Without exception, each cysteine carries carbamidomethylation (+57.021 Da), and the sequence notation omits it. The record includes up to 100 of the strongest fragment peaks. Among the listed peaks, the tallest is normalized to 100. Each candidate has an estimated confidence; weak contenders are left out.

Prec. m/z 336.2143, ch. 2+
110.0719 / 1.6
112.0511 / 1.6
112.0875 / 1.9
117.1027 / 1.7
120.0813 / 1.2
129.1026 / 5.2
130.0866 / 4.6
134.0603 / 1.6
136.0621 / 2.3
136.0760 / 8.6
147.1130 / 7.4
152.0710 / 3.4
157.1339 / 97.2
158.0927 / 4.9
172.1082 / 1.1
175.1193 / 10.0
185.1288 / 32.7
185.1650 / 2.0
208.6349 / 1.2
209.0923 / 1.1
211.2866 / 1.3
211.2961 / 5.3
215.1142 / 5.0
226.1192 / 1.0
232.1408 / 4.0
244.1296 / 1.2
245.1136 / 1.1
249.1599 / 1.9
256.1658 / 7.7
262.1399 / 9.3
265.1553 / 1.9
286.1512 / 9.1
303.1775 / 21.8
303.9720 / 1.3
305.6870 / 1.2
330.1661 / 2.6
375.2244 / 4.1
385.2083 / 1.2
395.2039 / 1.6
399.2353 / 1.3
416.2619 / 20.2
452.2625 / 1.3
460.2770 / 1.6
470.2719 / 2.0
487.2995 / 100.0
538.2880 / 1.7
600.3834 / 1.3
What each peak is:
  175.1193 y1
  232.1408 y2
  303.1775 y3
  416.2619 y4
  208.6349 y4^2+
  487.2995 y5
  600.3834 y6
  185.1288 b2
  256.1658 b3
  158.0927 y1-NH3
  215.1142 y2-NH3
  286.1512 y3-NH3
  399.2353 y4-NH3
  470.2719 y5-NH3
  157.1339 a2
  112.0875 imm. R-NH3
Match: AIAIAGR, confident
Share of listed intensity explained: 79%
Bonds covered: 6 of 6
Precursor neutral mass: 670.414 Da
Order taken from the database: none

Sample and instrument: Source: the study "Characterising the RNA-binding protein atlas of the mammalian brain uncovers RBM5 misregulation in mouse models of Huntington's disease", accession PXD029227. The specimen is from Mus musculus. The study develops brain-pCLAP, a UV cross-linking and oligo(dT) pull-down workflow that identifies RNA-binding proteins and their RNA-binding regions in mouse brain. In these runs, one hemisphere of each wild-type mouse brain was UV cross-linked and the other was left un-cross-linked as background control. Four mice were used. Brain hemispheres were dissociated to single cells, UV254-cross-linked or not, lysed in GndHCl and LysC-digested. Lysates were pre-cleared with empty beads (some samples), pulled down with oligo(dT), RNase-treated and trypsin-digested. Peptides were desalted on SCX/C18 StageTips and run by nanoLC-MS/MS on a Q Exactive HF with HCD DDA top12. The sample was digested using trypsin. Dissociation method: HCD.